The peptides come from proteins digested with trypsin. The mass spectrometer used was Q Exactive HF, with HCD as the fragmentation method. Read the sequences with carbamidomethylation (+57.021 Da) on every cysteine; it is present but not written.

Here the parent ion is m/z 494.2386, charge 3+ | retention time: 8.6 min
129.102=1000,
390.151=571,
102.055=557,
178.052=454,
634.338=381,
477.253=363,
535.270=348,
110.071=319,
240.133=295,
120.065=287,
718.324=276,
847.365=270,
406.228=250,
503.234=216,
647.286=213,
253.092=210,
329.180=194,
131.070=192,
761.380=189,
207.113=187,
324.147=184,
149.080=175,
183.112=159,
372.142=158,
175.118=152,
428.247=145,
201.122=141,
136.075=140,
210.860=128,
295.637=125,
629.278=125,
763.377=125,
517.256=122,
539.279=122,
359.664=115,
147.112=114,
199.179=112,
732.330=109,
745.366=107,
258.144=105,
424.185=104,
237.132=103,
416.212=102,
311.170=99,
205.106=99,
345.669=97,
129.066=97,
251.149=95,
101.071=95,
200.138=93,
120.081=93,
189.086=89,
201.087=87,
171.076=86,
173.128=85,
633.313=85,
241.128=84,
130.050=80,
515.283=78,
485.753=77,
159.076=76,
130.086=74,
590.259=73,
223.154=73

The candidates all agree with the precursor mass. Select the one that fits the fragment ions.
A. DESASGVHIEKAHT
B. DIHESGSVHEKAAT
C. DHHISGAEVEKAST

C fits best.

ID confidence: 0.99
Explained peaks:
101.071  internal-GA-CO
102.055  y1-H2O
110.071  immonium H
120.065  y1
129.066  internal-GA
159.076  internal-AS
173.128  internal-IS-CO
183.112  internal-IS-H2O
189.086  y2-H2O
200.138  internal-KA
201.087  internal-AE
201.122  internal-IS
223.154  internal-HI-CO
240.133  internal-EK-H2O
251.149  internal-HI
253.092  b2
258.144  internal-EK
295.637  b5^2+
311.170  internal-EKA-H2O
324.147  b6^2+
329.180  internal-EKA
359.664  b7^2+
372.142  b3-H2O
390.151  b3
406.228  y4
416.212  internal-EKAS
424.185  b8^2+
428.247  internal-VEKA
503.234  b4
517.256  y5-H2O
535.270  y5
629.278  b6-H2O
634.338  y6
647.286  b6
718.324  b7
745.366  y7-H2O
763.377  y7
847.365  b8